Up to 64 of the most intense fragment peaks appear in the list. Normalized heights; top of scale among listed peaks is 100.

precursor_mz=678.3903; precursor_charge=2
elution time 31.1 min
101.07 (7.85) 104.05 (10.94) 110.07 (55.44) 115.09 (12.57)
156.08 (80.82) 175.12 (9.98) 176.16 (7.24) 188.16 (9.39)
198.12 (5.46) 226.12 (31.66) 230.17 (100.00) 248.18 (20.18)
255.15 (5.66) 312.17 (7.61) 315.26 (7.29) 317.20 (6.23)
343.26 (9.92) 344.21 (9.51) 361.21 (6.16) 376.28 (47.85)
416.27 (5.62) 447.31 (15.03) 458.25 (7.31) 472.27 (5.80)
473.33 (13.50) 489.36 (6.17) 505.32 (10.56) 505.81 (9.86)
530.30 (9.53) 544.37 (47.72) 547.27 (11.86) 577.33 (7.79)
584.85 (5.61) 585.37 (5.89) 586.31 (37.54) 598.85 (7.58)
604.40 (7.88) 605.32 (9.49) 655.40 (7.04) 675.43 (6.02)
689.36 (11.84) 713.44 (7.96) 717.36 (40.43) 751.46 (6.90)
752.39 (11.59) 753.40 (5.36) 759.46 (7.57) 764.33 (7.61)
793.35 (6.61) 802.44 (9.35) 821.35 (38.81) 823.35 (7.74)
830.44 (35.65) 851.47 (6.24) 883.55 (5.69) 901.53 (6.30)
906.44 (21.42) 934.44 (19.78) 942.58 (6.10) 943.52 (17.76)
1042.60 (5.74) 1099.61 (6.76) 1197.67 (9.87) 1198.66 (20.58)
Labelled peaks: 376.28 = y1; 505.32 = y2; 604.40 = y3; 751.46 = y4; 344.21 = b1; 458.25 = b2; 605.32 = b3; 752.39 = b4; 851.47 = b5; 577.33 = a3; 230.17 = tag ion
Suggested sequence: [+229.1629]-NNFFVEK[+229.1629] - 90%
Theoretical neutral mass: 1354.7651 Da
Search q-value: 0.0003
Protein match: Ubiquitin carboxyl-terminal hydrolase 39 (USP39, Q53GS9)
Protein positions: 460-466
Precursor neutral mass: 1354.766 Da

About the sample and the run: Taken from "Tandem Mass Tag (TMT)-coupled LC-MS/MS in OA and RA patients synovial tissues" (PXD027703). The analysed material came from Homo sapiens. Sample details: run type: fraction series; material: synovial tissue; mixed groups: rheumatoid arthritis pools and osteoarthritis pools; extract: high pH reversed-phase peptide fraction. Digestion enzyme: trypsin. The spectra come from Q Exactive, and fragmentation was by HCD.